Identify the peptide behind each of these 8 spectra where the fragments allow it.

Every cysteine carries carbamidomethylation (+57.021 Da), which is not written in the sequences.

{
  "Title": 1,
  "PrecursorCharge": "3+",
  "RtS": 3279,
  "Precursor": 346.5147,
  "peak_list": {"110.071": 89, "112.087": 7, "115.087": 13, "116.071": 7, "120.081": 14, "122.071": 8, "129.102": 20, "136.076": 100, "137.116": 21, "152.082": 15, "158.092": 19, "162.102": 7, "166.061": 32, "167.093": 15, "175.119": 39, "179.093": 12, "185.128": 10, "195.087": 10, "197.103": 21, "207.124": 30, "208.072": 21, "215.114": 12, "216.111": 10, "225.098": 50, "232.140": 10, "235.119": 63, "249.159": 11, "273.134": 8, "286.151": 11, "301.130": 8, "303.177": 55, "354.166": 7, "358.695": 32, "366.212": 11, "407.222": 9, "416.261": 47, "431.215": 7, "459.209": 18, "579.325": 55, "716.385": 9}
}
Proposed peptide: SHPHYLAGR
Probability correct: 0.99
Other possibilities: none
Modifications: none; Error: +1.9 ppm; Protein match: Cytosolic non-specific dipeptidase (CNDP2, Q96KP4)
Peak identities: 110.07 is immonium H, 112.09 is immonium R-NH3, 136.08 is immonium Y, 158.09 is y1-NH3, 175.12 is y1, 185.13 is int. LA, 197.10 is a2, 207.12 is int. HP-CO, 215.11 is y2-NH3, 225.10 is b2, 232.14 is y2, 235.12 is int. HP, 273.13 is int. HY-CO, 286.15 is y3-NH3, 301.13 is int. HY, 303.18 is y3, 358.70 is y6++, 407.22 is y7++, 416.26 is y4, 431.22 is a4, 459.21 is b4, 579.33 is y5, 716.39 is y6

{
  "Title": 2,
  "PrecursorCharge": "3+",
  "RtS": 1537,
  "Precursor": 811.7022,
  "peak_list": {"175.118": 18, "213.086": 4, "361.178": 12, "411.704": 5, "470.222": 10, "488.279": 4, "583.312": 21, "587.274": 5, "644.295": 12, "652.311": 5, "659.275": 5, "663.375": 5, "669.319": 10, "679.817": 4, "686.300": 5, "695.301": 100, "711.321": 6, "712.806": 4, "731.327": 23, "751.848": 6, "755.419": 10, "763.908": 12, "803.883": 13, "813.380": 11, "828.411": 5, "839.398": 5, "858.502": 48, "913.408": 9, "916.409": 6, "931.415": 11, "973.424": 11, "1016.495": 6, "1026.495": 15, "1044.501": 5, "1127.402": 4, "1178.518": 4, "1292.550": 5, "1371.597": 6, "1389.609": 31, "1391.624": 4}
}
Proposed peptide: PDSGLLSCTLPN(deam)GFGGQSGPEGER
Probability correct: 0.99
Other possibilities: none
Modifications: deamidation on N12; Error: -2.7 ppm; Protein match: Sentrin-specific protease 3 (SENP3, Q9H4L4)
Peak identities: 175.12 is y1, 213.09 is b2, 361.18 is y3, 470.22 is b5, 583.31 is b6, 587.27 is y5, 644.30 is y6, 686.30 is y14-H2O++, 695.30 is y14++, 731.33 is y7, 751.85 is y15++, 913.41 is b9-H2O, 916.41 is y9, 931.42 is b9, 973.42 is y10, 1026.50 is b10-H2O, 1044.50 is b10, 1292.55 is y13, 1371.60 is y14-H2O, 1389.61 is y14

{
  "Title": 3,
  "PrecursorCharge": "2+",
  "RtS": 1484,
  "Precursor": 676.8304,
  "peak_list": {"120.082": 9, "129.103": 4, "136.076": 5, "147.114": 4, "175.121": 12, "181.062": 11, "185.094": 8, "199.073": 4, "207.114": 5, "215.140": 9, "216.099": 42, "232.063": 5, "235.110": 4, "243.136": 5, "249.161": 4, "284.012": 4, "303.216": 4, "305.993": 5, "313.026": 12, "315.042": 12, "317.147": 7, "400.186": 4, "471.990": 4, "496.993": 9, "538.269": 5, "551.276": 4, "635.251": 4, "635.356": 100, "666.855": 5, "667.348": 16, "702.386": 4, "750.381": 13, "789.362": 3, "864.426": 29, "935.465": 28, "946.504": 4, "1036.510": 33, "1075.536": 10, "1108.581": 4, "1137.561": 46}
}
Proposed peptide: SQTTANDPYTVR
Probability correct: 0.99
Other possibilities: none
Modifications: none; Error: +7.0 ppm; Protein match: Probable G-protein coupled receptor 21 (GPR21, Q99679)
Peak identities: 136.08 is immonium Y, 175.12 is y1, 199.07 is b2-NH3, 216.10 is b2, 317.15 is b3, 400.19 is b4-H2O, 635.36 is y5, 750.38 is y6, 864.43 is y7, 935.47 is y8, 1036.51 is y9, 1137.56 is y10

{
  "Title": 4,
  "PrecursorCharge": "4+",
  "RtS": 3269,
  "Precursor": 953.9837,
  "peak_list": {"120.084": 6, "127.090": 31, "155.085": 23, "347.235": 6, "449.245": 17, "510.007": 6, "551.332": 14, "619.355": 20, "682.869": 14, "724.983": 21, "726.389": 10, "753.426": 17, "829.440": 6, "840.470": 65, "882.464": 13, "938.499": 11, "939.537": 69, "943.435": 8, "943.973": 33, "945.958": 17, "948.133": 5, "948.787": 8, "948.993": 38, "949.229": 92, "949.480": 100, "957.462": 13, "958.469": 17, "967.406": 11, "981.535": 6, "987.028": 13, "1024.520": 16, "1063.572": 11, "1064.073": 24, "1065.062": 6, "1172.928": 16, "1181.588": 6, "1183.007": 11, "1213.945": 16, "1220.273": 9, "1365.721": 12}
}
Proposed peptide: (ac)-DLVCIGLTGSGKTSLLSKLCSESPDNVVSTTGFSIK
Probability correct: 0.60
Other possibilities: another sequence or form (0.40)
Peak identities: 120.08 is immonium F, 347.24 is y3, 551.33 is y5, 682.87 is y13++, 726.39 is y14++, 753.43 is y7, 840.47 is y8, 939.54 is y9, 1065.06 is b20-NH3++

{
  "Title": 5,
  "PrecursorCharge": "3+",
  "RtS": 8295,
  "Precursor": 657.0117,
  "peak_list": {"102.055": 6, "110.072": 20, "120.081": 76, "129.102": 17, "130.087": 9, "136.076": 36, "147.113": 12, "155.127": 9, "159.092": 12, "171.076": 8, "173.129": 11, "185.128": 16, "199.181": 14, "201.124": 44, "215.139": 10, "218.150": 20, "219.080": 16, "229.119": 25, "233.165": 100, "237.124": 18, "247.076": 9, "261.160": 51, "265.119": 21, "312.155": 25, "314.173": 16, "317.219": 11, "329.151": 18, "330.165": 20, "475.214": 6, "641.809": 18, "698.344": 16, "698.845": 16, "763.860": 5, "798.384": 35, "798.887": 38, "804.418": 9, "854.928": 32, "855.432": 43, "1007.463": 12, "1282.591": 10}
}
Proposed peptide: FIIAEIGQN(deam)HQGDLDVAK
Probability correct: 0.40
Other possibilities: FIIAEIGQ(deam)NHQGDLDVAK (0.25); FIIAEIGQNHQ(deam)GDLDVAK (0.25)
Positional isomers that this scan does not fully resolve.
Protein match: N-acetylneuraminate-9-phosphate synthase (NANS, Q9NR45)
Peak identities, assuming the first: 102.06 is immonium E, 110.07 is immonium H, 120.08 is immonium F, 129.10 is y1-H2O, 130.09 is y1-NH3, 147.11 is y1, 185.13 is int. IA, 201.12 is y2-NH3, 218.15 is y2, 229.12 is int. DL, 233.17 is a2, 261.16 is b2, 314.17 is int. IAE, 317.22 is y3, 641.81 is y12++, 698.34 is y13++, 698.85 is y13++ isotope, 798.38 is y15++, 798.89 is y15++ isotope, 854.93 is y16++, 855.43 is y16++ isotope, 1282.59 is y12

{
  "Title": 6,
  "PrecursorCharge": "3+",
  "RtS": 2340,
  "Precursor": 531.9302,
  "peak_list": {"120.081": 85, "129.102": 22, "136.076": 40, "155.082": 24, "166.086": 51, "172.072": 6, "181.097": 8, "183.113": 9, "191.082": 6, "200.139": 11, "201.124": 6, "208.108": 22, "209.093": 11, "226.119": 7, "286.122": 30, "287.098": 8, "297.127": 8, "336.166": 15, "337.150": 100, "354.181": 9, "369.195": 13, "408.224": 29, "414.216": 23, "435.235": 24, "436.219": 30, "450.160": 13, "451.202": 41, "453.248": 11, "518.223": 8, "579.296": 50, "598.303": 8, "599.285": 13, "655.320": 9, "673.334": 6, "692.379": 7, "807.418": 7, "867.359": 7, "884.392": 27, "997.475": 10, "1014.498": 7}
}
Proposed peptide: QPQVYGNDIKPGMF
Probability correct: 0.99
Other possibilities: none
Modifications: none; Error: +1.9 ppm; Protein match: Transmembrane protease serine 11A (TMPRSS11A, Q6ZMR5)
Peak identities: 120.08 is immonium F, 136.08 is immonium Y, 155.08 is int. PG, 166.09 is y1, 172.07 is int. GN, 208.11 is b2-H2O, 209.09 is b2-NH3, 226.12 is b2, 286.12 is int. PGM, 287.10 is int. GND, 297.13 is y2, 336.17 is b3-H2O, 337.15 is b3-NH3, 354.18 is b3, 414.22 is int. KPGM, 435.24 is b4-H2O, 436.22 is b4-NH3, 450.16 is int. YGND, 451.20 is y4, 453.25 is b4, 579.30 is y5, 598.30 is b5-H2O, 599.29 is b5-NH3, 655.32 is b6-H2O, 673.33 is b6, 692.38 is y6, 807.42 is y7, 884.39 is b8-H2O, 997.48 is b9-H2O

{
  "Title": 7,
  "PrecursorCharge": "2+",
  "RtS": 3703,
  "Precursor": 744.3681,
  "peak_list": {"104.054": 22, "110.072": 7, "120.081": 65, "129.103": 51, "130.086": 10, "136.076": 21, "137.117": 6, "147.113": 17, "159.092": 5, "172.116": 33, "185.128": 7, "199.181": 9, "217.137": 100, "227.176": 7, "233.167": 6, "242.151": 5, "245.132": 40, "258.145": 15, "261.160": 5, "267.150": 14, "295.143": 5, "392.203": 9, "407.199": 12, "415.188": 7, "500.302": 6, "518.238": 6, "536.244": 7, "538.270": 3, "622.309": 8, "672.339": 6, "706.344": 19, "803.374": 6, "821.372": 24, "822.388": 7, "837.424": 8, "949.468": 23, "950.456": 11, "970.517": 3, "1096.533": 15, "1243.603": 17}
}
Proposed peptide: MIFFKDGLEMEK
Probability correct: 0.99
Other possibilities: none
Modifications: none; Error: +1.1 ppm; Protein match: Translationally-controlled tumor protein (TPT1, P13693)
Peak identities: 104.05 is immonium M, 120.08 is immonium F, 129.10 is y1-H2O, 130.09 is y1-NH3, 147.11 is y1, 217.14 is a2, 233.17 is int. IF-CO, 245.13 is b2, 258.15 is y2-H2O, 261.16 is int. IF, 267.15 is int. FF-CO, 295.14 is int. FF, 392.20 is b3, 407.20 is y3, 536.24 is y4, 538.27 is int. FFKD, 622.31 is y10++, 706.34 is y6, 821.37 is y7, 822.39 is b7-NH3, 949.47 is y8, 1096.53 is y9, 1243.60 is y10

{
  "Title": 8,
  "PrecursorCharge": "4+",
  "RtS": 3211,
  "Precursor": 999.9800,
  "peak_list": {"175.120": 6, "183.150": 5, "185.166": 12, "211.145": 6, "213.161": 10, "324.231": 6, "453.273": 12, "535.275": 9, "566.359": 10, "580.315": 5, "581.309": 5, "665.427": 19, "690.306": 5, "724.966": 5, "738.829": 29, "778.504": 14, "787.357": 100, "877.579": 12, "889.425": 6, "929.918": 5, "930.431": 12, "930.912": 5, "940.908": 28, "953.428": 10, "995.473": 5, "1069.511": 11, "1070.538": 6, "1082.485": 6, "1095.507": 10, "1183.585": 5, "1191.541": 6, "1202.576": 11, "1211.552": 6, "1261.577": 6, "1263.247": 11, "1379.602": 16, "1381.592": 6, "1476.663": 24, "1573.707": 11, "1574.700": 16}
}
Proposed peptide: (ac)-VLPLLELVGESGNNTSTDGSLPSTPPPAEEEEDELYR
Probability correct: 0.60
Other possibilities: another sequence or form (0.40)
Peak identities: 175.12 is y1, 183.15 is int. LP-CO, 185.17 is int. LV-CO, 211.15 is int. LP, 213.16 is int. LV, 324.23 is a3, 453.27 is int. PLLE, 566.36 is int. PLLEL, 580.32 is y4, 665.43 is int. PLLELV, 690.31 is y11++, 738.83 is y12++, 787.36 is y13++, 929.92 is y16++, 953.43 is y7, 995.47 is parent-H2O++++, 1379.60 is y11, 1476.66 is y12, 1573.71 is y13, 1574.70 is y13 isotope

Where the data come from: organism=Homo sapiens. Fragmentation method: HCD.